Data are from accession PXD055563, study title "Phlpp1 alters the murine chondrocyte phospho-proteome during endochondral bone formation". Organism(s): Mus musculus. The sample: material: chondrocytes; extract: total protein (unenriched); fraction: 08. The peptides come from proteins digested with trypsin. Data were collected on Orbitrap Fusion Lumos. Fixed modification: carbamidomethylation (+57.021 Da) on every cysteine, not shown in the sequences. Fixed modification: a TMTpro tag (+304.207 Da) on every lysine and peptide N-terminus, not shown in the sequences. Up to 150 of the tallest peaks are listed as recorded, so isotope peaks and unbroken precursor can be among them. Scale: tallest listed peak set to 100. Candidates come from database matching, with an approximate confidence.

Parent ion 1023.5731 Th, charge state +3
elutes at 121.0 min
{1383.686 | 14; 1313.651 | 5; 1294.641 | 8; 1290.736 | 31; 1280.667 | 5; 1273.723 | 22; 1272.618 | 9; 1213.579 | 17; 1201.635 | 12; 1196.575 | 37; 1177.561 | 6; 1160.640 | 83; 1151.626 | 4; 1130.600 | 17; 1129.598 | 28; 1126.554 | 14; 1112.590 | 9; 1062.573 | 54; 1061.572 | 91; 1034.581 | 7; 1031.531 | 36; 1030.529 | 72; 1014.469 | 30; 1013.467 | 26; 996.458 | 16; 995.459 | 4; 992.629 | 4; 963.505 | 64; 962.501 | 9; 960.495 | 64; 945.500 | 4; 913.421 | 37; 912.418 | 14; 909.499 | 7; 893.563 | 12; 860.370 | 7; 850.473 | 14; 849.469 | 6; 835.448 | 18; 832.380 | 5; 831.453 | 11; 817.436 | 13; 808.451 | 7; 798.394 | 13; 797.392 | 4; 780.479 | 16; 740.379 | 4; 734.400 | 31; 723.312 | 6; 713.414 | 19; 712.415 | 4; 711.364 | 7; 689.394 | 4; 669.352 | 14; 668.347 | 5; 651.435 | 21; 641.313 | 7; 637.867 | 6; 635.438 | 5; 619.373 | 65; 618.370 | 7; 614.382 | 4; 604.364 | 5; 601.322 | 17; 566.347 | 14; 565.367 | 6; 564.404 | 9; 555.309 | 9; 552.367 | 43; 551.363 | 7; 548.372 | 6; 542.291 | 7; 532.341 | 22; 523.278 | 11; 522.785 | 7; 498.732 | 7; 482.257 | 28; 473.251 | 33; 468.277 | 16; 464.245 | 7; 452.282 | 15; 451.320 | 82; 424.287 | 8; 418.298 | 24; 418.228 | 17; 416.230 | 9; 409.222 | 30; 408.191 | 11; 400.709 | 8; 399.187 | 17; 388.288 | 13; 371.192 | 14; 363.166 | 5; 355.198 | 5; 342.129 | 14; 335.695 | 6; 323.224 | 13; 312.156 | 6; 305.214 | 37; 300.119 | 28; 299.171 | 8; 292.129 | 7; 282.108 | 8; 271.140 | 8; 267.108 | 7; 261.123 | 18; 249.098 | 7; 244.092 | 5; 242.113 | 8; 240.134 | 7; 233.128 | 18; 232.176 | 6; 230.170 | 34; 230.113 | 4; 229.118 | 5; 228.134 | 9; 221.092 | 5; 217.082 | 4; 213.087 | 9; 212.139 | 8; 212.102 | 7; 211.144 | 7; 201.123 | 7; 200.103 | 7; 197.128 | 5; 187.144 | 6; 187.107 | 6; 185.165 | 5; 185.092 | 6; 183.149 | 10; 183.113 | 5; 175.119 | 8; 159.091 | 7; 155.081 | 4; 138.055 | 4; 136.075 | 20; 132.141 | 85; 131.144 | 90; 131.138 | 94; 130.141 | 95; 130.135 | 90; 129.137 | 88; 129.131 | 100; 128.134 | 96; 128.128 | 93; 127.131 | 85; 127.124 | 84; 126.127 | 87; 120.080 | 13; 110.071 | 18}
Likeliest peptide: LNSN(+0.98)TQVVLLSATMPSDVLEVTK (0.98)
Chemical formula: C122[13C]14H232N28[15N]4O44S; Theoretical neutral mass: 3067.6972 Da; Share of listed intensity explained: 51%; Bond coverage: 12 of 22; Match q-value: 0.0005; From protein: Eukaryotic initiation factor 4A-I (Eif4a1, P60843); Protein positions: 203-225; Protein's organism: Mus musculus; Order not shown by the fragments: V7-D17
Explained peaks: 451.320 [y1]; 552.367 [y2]; 651.435 [y3]; 780.479 [y4]; 893.563 [y5]; 992.629 [y6]; 418.298 [b1]; 532.341 [b2]; 619.373 [b3]; 734.400 [b4]; 835.448 [b5]; 963.505 [b6]; 1273.723 [y9-H2O]; 637.867 [y9-NH3++]; 817.436 [b5-H2O]; 945.500 [b6-H2O]; 282.108 [internal-PSD-H2O]; 300.119 [internal-PSD]; 399.187 [internal-PSDV]; 641.313 [internal-PSDVLE]; 305.214 [tag ion]; 126.127 [reporter]; 127.124 [reporter]; 127.131 [reporter]; 128.128 [reporter]; 128.134 [reporter]; 129.131 [reporter]; 129.137 [reporter]; 130.135 [reporter]; 130.141 [reporter]; 131.138 [reporter]; 131.144 [reporter]; 132.141 [reporter]